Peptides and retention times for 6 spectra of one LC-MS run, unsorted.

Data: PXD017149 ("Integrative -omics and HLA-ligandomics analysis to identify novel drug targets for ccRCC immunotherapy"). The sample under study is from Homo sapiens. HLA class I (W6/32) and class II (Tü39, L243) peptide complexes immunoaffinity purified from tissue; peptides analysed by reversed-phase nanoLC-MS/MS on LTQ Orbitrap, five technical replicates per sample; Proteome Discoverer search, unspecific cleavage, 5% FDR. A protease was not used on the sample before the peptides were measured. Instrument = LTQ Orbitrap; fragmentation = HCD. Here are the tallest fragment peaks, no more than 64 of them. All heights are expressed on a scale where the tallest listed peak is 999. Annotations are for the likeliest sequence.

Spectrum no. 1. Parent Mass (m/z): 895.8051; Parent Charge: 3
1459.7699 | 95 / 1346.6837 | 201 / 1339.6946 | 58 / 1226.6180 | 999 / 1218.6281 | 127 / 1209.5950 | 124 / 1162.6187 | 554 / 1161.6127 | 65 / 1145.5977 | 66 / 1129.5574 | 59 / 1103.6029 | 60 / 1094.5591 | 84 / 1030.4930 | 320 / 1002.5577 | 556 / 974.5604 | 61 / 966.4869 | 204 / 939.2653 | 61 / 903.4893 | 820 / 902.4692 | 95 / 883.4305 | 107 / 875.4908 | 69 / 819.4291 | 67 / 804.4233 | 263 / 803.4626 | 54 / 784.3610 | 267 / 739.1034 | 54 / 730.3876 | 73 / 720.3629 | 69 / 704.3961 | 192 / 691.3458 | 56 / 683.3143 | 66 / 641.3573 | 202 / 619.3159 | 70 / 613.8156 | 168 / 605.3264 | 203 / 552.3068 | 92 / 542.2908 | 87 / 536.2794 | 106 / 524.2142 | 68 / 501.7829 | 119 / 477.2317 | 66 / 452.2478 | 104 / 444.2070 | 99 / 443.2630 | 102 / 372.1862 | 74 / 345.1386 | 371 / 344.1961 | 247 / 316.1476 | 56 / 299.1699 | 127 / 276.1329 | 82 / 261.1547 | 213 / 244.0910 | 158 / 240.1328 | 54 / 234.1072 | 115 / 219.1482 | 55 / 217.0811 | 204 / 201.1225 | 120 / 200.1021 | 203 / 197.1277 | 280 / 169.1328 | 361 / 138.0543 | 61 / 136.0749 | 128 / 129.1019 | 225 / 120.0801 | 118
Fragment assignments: 1226.6180 y10 | 903.4893 b8 | 1002.5577 b9 | 1162.6187 y10-CH4SO | 345.1386 int TDQ | 169.1328 int PV-CO | 1030.4930 y8 | 197.1277 int PV | 784.3610 y6 | 804.4233 b7 | 344.1961 int PVF | 261.1547 y2 | 217.0811 int TD | 200.1021 b2 | 641.3573 b6 | 1346.6837 b12 | 613.8156 y10^2 | 244.0910 int DQ | 136.0749 immonium Y | 299.1699 b3 | 1218.6281 b11 | 1209.5950 y10-NH3 | 201.1225 int VT | 501.7829 b9^2 | 120.0801 immonium F | 883.4305 y7 | 536.2794 y4 | 452.2478 b8^2 | 443.2630 int PVFV | 444.2070 int VTDQ | 1459.7699 b13 | 552.3068 b10^2 | 542.2908 b5 | 276.1329 int FQ | 372.1862 y3-NH3 | 730.3876 b13^2 | 619.3159 y5-CH4SO | 875.4908 a8 | 720.3629 y6-CH4SO | 524.2142 int TM[Oxidation]FQ | 819.4291 y7-CH4SO | 683.3143 y5 | 477.2317 int DVYV | 974.5604 a9 | 1103.6029 b10 | 1129.5574 y9 | 1339.6946 y11 | 691.3458 int PVFVTM[Oxidation] | 316.1476 int VTD
Candidate peptides: {"AQVKDVYVVTDQIPVFVTM[Oxidation]FQKN": "very high"}
RT: 84.7 min

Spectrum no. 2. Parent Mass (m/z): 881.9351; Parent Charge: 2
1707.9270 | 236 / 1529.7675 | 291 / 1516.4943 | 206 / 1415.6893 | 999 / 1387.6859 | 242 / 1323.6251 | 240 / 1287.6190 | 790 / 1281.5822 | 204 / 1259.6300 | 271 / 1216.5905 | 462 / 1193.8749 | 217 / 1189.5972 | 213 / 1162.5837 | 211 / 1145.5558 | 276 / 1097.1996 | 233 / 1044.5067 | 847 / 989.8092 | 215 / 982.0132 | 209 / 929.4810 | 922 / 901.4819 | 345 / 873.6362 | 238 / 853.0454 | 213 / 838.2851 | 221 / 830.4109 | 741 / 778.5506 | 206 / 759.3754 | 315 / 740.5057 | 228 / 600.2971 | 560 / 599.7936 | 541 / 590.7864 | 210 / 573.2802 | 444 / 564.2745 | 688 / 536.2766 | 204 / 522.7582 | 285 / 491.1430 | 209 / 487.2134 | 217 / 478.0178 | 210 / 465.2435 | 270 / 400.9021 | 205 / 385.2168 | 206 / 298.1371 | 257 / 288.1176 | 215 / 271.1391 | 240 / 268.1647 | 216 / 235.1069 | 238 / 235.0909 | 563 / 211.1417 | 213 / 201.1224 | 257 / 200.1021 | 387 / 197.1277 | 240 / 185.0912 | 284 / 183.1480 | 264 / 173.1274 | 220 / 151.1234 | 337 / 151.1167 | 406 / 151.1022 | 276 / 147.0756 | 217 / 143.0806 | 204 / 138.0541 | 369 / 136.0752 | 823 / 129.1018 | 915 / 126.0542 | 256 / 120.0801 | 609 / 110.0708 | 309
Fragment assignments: 1415.6893 b13 | 929.4810 b8 | 1044.5067 b9 | 1287.6190 b12 | 830.4109 b7 | 564.2745 b10-H2O^2 | 235.0909 y2 | 600.2971 y6-H2O | 599.7936 b11-H2O^2 | 1216.5905 b11 | 573.2802 b10^2 | 200.1021 int AQ | 901.4819 a8 | 759.3754 b6 | 522.7582 b9^2 | 1145.5558 b10 | 1259.6300 a12 | 465.2435 b8^2 | 201.1224 a2 | 1387.6859 a13 | 271.1391 int AAQ | 288.1176 int DTA | 385.2168 b3 | 143.0806 int AA
Candidate peptides: {"DLRSWTAVDTAAQISE": "very high"}
RT: 74.4 min

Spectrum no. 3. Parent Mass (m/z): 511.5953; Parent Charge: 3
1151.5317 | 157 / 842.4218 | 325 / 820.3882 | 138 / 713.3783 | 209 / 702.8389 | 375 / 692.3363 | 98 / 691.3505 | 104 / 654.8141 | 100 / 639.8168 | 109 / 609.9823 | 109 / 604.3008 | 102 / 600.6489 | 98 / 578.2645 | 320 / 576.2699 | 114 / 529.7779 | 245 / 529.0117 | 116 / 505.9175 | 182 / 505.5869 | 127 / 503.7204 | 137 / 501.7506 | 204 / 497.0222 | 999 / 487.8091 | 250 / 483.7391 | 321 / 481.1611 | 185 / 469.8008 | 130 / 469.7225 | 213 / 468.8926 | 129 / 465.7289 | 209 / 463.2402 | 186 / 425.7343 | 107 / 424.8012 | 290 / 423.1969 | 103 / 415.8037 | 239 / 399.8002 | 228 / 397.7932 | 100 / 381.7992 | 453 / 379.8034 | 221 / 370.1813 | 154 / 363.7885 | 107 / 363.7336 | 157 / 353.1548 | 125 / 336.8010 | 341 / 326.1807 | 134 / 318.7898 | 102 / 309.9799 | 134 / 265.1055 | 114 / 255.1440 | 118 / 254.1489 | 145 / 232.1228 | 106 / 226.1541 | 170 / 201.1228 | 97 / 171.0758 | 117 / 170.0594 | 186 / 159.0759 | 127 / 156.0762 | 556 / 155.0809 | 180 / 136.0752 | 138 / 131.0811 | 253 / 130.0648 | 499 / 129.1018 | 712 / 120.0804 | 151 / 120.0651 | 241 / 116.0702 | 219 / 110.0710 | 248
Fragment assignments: 156.0762 y1 | 702.8389 y13^2 | 842.4218 b8 | 578.2645 y5 | 110.0710 immonium H | 713.3783 b7 | 463.2402 y4 | 505.9175 parent-NH3^3 | 226.1541 b2 | 1151.5317 y10 | 254.1489 int PGV | 820.3882 y7 | 326.1807 y3 | 468.8926 y13^3 | 505.5869 parent-H2O^3 | 255.1440 y2 | 576.2699 y10^2 | 639.8168 b12^2 | 232.1228 y4^2 | 691.3505 y6 | 423.1969 int DHAV | 604.3008 b11^2
Candidate peptides: {"KPGVTTEEIDHAVH": "very high"}
RT: 36.3 min

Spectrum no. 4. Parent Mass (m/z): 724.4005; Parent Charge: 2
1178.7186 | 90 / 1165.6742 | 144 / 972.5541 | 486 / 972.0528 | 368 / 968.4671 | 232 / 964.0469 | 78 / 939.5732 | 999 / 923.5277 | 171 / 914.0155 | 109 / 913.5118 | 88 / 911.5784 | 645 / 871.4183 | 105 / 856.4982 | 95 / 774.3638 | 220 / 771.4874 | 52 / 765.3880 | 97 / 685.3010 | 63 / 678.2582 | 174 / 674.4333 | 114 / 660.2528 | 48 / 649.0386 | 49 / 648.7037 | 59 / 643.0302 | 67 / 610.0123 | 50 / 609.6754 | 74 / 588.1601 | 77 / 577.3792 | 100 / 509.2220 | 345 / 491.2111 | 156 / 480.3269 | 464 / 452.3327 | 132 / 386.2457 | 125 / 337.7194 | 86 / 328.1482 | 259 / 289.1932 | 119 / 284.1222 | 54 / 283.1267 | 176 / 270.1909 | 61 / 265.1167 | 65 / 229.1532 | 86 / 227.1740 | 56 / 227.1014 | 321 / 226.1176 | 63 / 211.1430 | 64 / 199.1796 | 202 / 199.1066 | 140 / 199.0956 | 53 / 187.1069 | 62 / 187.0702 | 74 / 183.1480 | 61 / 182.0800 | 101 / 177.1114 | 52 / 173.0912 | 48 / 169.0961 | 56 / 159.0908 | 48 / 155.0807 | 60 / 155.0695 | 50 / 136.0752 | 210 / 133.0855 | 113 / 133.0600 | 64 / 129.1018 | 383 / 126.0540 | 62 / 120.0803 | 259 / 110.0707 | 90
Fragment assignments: 939.5732 b9 | 911.5784 a9 | 480.3269 b4 | 509.2220 y4 | 328.1482 int PET | 968.4671 y9 | 774.3638 y7 | 136.0752 immonium Y | 283.1267 y2 | 491.2111 y4-H2O | 1165.6742 b11 | 452.3327 a4 | 386.2457 b7^2 | 674.4333 b6 | 871.4183 y8 | 182.0800 y1 | 577.3792 b5 | 337.7194 b6^2 | 265.1167 y2-H2O | 270.1909 b2 | 771.4874 b7
Candidate peptides: {"RIPLPPPPAPETY": "very high"}
RT: 65.1 min

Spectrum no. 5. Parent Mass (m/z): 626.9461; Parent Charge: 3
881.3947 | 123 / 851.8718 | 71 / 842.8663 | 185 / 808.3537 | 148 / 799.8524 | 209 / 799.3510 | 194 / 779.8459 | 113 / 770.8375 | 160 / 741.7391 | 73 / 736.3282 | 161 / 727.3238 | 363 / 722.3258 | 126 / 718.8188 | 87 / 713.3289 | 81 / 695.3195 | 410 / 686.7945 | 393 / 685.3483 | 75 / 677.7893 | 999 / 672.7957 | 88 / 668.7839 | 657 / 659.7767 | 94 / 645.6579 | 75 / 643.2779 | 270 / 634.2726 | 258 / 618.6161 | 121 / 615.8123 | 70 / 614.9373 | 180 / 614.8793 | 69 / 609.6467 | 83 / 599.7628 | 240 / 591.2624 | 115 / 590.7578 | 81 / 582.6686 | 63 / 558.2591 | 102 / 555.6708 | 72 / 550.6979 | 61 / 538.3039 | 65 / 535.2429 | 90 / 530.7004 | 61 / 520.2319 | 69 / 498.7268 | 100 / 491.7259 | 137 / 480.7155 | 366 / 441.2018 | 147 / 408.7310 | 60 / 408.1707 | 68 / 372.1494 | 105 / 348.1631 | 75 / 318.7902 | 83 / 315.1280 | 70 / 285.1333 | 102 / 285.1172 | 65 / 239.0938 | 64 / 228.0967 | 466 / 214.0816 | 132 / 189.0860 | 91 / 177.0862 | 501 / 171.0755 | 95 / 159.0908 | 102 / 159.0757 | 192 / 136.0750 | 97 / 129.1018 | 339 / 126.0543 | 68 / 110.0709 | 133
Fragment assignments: 677.7893 b13-H2O^2 | 177.0862 y2 | 695.3195 b7 | 686.7945 b13^2 | 727.3238 b14-H2O^2 | 643.2779 b12^2 | 634.2726 b12-H2O^2 | 599.7628 b11^2 | 799.8524 b16-H2O^2 isotope | 799.3510 b16-H2O^2 | 159.0757 y2-H2O | 842.8663 b17-H2O^2 | 736.3282 b14^2 | 770.8375 b15-H2O^2 | 808.3537 b16^2 | 441.2018 b8^2 | 491.7259 b9^2 | 110.0709 immonium H | 881.3947 b8 | 591.2624 b11-H2O^2 isotope | 779.8459 b15^2 | 558.2591 b6 | 159.0908 immonium W | 171.0755 int TS-H2O | 189.0860 int TS | 535.2429 b10^2 | 590.7578 b11-H2O^2 | 348.1631 b7^2 | 851.8718 b17^2 | 408.1707 y5
Candidate peptides: {"ERGSAGHWTSESSVSGSTG": "very high"}
RT: 33.3 min

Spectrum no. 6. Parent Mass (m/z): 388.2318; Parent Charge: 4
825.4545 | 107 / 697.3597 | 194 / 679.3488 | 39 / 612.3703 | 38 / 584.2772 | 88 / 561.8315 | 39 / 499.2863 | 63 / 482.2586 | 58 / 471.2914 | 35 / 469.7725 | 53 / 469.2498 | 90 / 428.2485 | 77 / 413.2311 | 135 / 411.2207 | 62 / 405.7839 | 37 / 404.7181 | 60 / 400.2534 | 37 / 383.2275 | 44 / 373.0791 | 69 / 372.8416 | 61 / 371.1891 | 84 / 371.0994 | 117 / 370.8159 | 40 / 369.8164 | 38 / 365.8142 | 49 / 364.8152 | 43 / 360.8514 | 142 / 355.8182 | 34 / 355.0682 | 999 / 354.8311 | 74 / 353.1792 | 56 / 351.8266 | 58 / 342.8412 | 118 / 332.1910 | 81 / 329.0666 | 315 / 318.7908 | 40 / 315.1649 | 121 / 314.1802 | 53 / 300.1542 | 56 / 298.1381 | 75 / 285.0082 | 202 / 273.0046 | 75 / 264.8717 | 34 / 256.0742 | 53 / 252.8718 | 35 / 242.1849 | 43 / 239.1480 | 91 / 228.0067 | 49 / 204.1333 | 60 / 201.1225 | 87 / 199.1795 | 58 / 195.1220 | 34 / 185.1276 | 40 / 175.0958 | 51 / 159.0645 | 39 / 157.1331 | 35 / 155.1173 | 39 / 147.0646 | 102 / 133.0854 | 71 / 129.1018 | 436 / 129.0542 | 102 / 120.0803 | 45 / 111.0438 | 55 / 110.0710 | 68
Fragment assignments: 129.1018 y1-H2O | 697.3597 y6 | 413.2311 y7^2 | 315.1649 b3 | 825.4545 y7 | 469.2498 y4 | 584.2772 y5 | 371.1891 int ADIA | 332.1910 y3 | 428.2485 b4 | 298.1381 b3-NH3 | 110.0710 immonium H | 499.2863 b5 | 411.2207 b4-NH3 | 204.1333 y2 | 404.7181 y7-NH3^2 | 482.2586 b5-NH3 | 300.1542 int ADI | 469.7725 y8^2 | 314.1802 y3-H2O | 561.8315 y10^2 | 679.3488 y6-H2O | 612.3703 b6 | 400.2534 a4 | 471.2914 a5
Candidate peptides: {"KADIALIKIDHQGK": "very high"}
RT: 39.7 min